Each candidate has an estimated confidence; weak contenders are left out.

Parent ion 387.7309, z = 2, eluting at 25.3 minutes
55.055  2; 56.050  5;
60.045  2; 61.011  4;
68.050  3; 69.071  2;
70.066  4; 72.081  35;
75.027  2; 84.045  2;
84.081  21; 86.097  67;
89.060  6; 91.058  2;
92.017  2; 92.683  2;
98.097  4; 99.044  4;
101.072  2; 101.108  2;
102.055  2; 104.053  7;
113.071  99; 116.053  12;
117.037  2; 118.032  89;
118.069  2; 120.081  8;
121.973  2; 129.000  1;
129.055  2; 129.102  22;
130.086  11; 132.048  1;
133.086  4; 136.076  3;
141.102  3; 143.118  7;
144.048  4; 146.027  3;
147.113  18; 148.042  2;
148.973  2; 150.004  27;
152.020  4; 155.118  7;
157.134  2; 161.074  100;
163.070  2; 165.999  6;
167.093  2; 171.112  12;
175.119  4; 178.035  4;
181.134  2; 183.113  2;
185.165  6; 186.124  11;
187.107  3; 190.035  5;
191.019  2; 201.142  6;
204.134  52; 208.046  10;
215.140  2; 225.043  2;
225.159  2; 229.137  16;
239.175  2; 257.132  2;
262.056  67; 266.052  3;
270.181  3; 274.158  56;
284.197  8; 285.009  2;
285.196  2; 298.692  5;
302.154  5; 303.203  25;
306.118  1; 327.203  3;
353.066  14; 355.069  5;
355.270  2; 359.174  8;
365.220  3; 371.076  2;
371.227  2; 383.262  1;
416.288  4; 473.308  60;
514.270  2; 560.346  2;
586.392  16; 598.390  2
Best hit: (cam)-MIGLVGK 0.75 or M(cam)IGLVGK 0.15
Measured neutral mass: 773.447 Da
Assigned peaks for the leading candidate:
- 72.081: imm(V)
- 84.081: imm(K-NH3)
- 86.097: imm(L/I)
- 101.108: imm(K)
- 104.053: imm(M)
- 129.102: y1-H2O
- 130.086: y1-NH3
- 143.118: IG-CO internal
- 147.113: y1
- 161.074: a1
- 171.112: IG internal
- 186.124: y2-H2O
- 187.107: y2-NH3
- 204.134: y2
- 270.181: GLV internal
- 274.158: a2
- 284.197: IGL internal
- 302.154: b2
- 303.203: y3
- 327.203: GLVG internal
- 359.174: b3
- 416.288: y4
- 473.308: y5
- 586.392: y6

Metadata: Experimental condition: method: data-dependent acquisition. The peptides come from proteins digested with trypsin. MS2 fragmentation method: HCD.